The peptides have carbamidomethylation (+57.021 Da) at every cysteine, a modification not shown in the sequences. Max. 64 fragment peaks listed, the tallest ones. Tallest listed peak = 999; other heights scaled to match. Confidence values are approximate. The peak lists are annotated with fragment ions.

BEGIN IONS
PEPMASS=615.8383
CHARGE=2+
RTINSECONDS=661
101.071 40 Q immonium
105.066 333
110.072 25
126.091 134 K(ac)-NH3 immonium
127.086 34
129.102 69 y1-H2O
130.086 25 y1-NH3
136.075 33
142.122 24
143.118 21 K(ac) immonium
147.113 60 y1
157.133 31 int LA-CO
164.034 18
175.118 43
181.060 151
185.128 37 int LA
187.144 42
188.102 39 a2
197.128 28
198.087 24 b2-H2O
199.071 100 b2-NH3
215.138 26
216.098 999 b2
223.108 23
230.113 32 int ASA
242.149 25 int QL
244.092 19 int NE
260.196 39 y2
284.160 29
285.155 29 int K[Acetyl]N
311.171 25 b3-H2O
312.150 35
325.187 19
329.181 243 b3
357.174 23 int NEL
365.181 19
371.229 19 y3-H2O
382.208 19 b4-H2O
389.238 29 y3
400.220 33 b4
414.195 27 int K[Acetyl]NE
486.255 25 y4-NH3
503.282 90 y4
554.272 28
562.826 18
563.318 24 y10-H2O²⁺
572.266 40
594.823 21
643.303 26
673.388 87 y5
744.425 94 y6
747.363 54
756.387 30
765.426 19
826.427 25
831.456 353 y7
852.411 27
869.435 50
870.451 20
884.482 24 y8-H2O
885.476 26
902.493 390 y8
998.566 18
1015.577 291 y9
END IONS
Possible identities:
#1 SQLASAK[Acetyl]NELK, probability 99%
Elemental formula: C52H91N15O19; Calculated monoisotopic mass: 1229.6616 Da; Share of listed intensity explained: 73%; Protein: Co-chaperone DjlA N-terminal domain-containing protein (SCO7481, Q93JB5); Taxon: Streptomyces coelicolor; Order not shown by the fragments: S1-Q2

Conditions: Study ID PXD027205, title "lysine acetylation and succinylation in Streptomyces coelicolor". organism=Streptomyces coelicolor. Sample details: strain: M145; material: mycelium cells; medium: TSB with 50 mM glucose; time: log phase, 2 days. Peptides were generated by digestion with trypsin. The spectra come from Q Exactive HF-X, and fragmentation was by HCD.